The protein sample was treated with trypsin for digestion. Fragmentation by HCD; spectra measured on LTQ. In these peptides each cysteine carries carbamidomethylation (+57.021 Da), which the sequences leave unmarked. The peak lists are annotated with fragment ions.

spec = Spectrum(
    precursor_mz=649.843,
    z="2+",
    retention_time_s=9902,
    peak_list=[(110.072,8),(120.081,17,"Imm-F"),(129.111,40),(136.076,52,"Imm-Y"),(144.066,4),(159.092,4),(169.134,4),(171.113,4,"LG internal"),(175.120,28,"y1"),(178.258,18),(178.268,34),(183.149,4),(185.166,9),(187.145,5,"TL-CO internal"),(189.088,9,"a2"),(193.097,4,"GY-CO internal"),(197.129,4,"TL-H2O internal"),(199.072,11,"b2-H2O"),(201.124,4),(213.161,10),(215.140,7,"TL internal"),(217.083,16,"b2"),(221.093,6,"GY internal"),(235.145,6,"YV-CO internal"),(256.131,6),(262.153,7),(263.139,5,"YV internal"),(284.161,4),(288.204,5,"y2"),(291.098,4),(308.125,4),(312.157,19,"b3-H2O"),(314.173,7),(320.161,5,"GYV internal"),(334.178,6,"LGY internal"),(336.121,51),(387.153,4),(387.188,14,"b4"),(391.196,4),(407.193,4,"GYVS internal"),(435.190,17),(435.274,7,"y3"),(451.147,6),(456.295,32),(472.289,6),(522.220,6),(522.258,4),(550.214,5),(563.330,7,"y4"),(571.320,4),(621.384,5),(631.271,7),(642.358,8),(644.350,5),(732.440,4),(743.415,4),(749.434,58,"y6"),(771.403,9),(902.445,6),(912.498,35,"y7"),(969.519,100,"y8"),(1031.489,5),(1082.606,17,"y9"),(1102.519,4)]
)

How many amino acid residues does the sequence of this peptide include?
Residue count: 11.

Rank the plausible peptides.
#1 DTLGYVSQFLR, confident, 99%

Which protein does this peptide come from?
Probable phosphonate ABC transporter, ATP-binding protein (RHE_CH00162, Q2KDU9), residues 93 to 103.

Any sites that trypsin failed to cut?
None present.

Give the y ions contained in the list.
y1, y2, y3, y4, y6, y7, y8 and y9.

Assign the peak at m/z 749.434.
The annotation at m/z 749.434 is y6, which stands for the last 6 residues (VSQFLR), charge 1+.